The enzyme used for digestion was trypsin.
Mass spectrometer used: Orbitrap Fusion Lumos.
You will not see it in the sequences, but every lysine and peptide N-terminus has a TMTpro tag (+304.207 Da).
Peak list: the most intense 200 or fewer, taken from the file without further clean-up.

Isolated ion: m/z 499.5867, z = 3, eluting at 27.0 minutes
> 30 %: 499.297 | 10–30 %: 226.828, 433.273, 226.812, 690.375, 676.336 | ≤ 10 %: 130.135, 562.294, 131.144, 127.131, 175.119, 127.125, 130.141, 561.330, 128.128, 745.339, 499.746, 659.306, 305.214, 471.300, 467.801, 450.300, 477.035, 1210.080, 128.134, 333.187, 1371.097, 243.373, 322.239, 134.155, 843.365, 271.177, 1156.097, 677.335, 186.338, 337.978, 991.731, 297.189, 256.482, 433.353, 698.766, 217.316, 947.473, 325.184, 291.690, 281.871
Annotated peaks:
* 175.119 = y1 +R
* 333.187 = y3 +TG
* 562.294 = y5 +TQ
* 676.336 = y6 +N
* 433.273 = b1 +Q
* 561.330 = b2 +Q
* 690.375 = b3 +E
* 659.306 = y6-NH3
* 305.214 = tag ion
* 127.125 = reporter ion
* 127.131 = reporter ion
* 128.128 = reporter ion
* 128.134 = reporter ion
* 130.135 = reporter ion
* 130.141 = reporter ion
* 131.144 = reporter ion
* 134.155 = reporter ion
* 677.335 = y6 iso1
Top candidate: QQEMNTQTGR
ID confidence: confident
Calculated monoisotopic mass: 1495.7374 Da; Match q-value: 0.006; Measured neutral mass: 1495.738 Da; Residues whose order the peaks leave open: T6-Q7, T8-G9